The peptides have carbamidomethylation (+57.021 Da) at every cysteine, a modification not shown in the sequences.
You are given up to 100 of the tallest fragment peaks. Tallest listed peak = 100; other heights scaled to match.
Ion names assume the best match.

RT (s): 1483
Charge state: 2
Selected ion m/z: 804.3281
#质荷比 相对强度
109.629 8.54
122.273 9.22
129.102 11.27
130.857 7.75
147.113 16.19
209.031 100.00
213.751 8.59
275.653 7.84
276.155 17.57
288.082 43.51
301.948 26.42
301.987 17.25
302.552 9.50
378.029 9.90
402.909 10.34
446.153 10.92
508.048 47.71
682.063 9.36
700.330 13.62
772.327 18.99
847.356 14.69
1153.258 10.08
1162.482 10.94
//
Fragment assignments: y1 at 147.113; y2 at 276.155; y6 at 700.330; y7 at 847.356; y10 at 1162.482; b3 at 288.082; b5 at 446.153; y1-H2O at 129.102; prec-CH4SO^2 at 772.327
ID: GDDASSEVM[+15.9949]HGTEEK (prob. 0.90)
Chemical formula: C62H98N18O30S
Precursor mass error: -0.0 ppm
Intensity explained: 36%
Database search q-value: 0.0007
Order taken from the database: G1-D3, A4-S5, S6-V8, H10-E13

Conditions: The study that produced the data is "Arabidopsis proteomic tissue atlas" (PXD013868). Derived from Arabidopsis thaliana. Conditions of this sample: strain: Columbia-0; genotype: wild type. Cleavage enzyme: trypsin. Instrument used: Q Exactive HF. Fragmentation used: HCD.